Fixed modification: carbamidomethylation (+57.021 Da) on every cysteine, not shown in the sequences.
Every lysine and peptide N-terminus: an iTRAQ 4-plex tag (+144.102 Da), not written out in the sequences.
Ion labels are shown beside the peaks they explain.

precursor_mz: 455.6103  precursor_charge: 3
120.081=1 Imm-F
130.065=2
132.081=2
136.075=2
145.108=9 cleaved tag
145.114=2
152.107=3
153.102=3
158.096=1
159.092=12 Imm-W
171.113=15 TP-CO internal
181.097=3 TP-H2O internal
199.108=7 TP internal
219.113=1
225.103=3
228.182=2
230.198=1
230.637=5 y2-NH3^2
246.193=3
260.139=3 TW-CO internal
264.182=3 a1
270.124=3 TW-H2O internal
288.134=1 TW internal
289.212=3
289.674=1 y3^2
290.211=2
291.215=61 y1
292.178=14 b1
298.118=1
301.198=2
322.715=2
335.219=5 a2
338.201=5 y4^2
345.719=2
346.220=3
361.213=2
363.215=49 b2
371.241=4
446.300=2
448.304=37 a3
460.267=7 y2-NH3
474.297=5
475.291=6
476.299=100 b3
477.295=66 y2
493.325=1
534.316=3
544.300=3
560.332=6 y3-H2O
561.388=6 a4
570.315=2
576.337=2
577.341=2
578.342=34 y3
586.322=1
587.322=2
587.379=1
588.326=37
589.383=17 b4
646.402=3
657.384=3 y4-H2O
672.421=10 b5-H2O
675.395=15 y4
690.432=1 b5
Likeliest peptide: FALLTPTWK
ID confidence: 99%
Mods: only the fixed ones
Calculated monoisotopic mass: 1363.8107 Da
Precursor mass error: -1.2 ppm
Matched intensity: 82%
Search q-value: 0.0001
Species: Mus musculus
Measured neutral mass: 1363.809 Da
Cleavage: one end was not made by the enzyme
Residues the ladder does not order: none

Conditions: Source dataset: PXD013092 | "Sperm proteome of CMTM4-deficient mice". This sample is of Mus musculus origin. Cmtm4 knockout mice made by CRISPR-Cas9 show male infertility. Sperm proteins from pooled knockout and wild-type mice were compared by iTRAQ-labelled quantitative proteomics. The sample: material: sperm; itraq mix: Cmtm4 knockout and wild type. The proteins underwent trypsin digestion. The peptides were measured on Q Exactive.